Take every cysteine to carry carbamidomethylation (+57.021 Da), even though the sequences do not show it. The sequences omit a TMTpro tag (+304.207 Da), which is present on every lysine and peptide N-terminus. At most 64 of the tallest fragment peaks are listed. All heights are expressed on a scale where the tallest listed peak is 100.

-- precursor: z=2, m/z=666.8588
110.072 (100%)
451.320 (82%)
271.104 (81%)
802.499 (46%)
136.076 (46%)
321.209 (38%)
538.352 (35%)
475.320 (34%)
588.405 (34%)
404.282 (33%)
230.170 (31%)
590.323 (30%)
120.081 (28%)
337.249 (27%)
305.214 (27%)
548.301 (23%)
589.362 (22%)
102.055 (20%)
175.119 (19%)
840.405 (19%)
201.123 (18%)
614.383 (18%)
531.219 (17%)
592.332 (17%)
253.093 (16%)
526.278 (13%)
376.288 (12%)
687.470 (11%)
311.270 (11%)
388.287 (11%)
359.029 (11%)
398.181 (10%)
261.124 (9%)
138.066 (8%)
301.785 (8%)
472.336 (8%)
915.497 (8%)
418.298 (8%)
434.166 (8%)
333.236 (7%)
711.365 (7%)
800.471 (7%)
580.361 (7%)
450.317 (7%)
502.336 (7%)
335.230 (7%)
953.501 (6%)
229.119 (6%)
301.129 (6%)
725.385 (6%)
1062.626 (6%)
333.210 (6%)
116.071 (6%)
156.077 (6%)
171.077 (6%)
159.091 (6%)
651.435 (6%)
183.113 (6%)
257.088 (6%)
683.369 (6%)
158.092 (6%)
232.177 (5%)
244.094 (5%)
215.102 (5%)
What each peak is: y2 +HD 271.104; y3 +Y 434.166; y4 +P 531.219; b1 +V 404.282; b2 +A 475.320; b3 +L 588.405; b4 +V 687.470; b5 +D 802.499; y2-H2O 253.093; a1 376.288; int VD 215.102; int PY 261.124; int YH 301.129; int PYH 398.181; immonium H 110.072; immonium Y 136.076; whole tag 305.214
Candidates: {"VALVDPYHD": 0.99}
Modified residues: only the fixed ones; Intensity explained: 43%; Backbone bonds with an ion: 7 of 8; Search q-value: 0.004; Peptide ends: one end was not made by the enzyme; Order not shown by the fragments: H8-D9

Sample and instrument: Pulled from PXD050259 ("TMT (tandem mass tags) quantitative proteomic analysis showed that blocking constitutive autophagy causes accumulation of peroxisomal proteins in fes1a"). The sample analysed here came from Arabidopsis thaliana. Nine-day-old seedlings were lysed in SDT buffer, digested with trypsin by FASP, and 100 µg peptides per sample were TMT-labelled. The pooled peptides were fractionated and analysed by LC-MS/MS on a Q Exactive HF. The sample: material: seedlings; medium: MS solid medium. Digestion was done with trypsin. Recorded with HCD fragmentation (instrument: Q Exactive HF).